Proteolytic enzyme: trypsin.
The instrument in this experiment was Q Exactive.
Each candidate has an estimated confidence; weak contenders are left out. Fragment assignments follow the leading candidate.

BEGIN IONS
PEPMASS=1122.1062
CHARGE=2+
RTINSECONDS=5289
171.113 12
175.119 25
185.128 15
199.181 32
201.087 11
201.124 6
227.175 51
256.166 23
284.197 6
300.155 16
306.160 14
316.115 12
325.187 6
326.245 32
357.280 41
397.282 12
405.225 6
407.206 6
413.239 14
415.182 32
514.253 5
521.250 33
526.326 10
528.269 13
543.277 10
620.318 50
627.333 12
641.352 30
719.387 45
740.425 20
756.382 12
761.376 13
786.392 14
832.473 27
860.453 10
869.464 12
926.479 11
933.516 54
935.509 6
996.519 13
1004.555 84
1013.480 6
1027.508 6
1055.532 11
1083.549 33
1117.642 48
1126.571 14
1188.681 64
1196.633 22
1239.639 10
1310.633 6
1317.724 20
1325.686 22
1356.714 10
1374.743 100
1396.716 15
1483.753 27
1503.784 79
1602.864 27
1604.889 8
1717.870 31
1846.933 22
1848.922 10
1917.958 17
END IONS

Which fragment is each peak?
171.113 = internal-VA; 175.119 = y1; 185.128 = internal-AL; 199.181 = a2; 201.087 = internal-AE; 227.175 = b2; 256.166 = internal-ALA; 284.197 = internal-IVA; 300.155 = internal-VAE; 306.160 = y2; 316.115 = internal-AED; 326.245 = b3; 397.282 = b4; 407.206 = y3; 413.239 = internal-IVAE; 415.182 = internal-VAED; 521.250 = y4; 526.326 = b5; 620.318 = y5; 641.352 = b6; 719.387 = y6; 740.425 = b7; 832.473 = y7; 869.464 = b8; 926.479 = b9; 933.516 = y8; 1004.555 = y9; 1055.532 = b10; 1117.642 = y10; 1126.571 = b11; 1188.681 = y11; 1239.639 = b12; 1317.724 = y12; 1356.714 = y13-H2O; 1374.743 = y13; 1503.784 = y14; 1602.864 = y15; 1717.870 = y16; 1846.933 = y17; 1917.958 = y18

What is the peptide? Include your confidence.
LIVAEDVEGEALATLVVNTMR, probability 0.99

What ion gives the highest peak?
m/z 1374.743 represents y13, namely the last 13 residues (GEALATLVVNTMR), charge 1+.

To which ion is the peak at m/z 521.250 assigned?
The ion observed at m/z 521.250 is y4. It represents the last 4 residues (NTMR), charge 1+.

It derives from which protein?
Chaperonin GroEL (groEL, Q7MAZ7), residues 248 to 268.

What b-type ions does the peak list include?
b2, b3, b4, b5, b6, b7, b8, b9, b10, b11 and b12.